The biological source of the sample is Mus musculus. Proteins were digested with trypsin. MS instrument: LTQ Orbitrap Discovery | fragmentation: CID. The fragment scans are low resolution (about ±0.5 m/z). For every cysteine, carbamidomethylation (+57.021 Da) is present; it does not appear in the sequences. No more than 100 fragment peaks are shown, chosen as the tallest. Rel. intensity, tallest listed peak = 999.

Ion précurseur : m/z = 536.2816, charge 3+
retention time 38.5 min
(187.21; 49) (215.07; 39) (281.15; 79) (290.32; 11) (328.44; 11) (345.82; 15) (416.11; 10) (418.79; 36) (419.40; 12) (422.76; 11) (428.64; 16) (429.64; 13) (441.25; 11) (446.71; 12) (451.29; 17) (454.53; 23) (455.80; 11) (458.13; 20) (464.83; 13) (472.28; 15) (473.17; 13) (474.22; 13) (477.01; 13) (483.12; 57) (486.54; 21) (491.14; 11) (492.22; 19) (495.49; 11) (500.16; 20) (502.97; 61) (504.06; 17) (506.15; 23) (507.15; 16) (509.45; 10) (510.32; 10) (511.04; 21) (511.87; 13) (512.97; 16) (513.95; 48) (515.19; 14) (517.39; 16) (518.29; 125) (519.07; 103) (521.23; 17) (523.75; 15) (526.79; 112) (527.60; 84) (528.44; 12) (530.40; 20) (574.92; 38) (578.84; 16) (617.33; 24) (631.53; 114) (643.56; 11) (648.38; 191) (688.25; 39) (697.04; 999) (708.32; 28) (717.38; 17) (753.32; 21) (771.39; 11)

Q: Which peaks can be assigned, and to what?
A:
y5	708.32
y6^2 +K	418.79
y7^2 +A	454.53
y8^2 +I	511.04
y9^2 +Q	574.92
y10^2 +L	631.53
y11^2 +M	697.04
b2 +TL	215.07
a2	187.21

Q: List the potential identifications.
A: TLMLQIAKQEM[Oxidation]ER
Confidence: 99%
Alternative assignments: none in contention

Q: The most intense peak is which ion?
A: Ion: y11^2. m/z: 697.04. Corresponds to the last 11 residues (MLQIAKQEMER), charge 2+.

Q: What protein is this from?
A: Troponin I, cardiac muscle (Tnni3, P48787), residues 52 to 64.

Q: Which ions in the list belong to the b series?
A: b2.

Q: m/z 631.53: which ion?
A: That peak, m/z 631.53, is y10^2: the last 10 residues (LQIAKQEMER), charge 2+.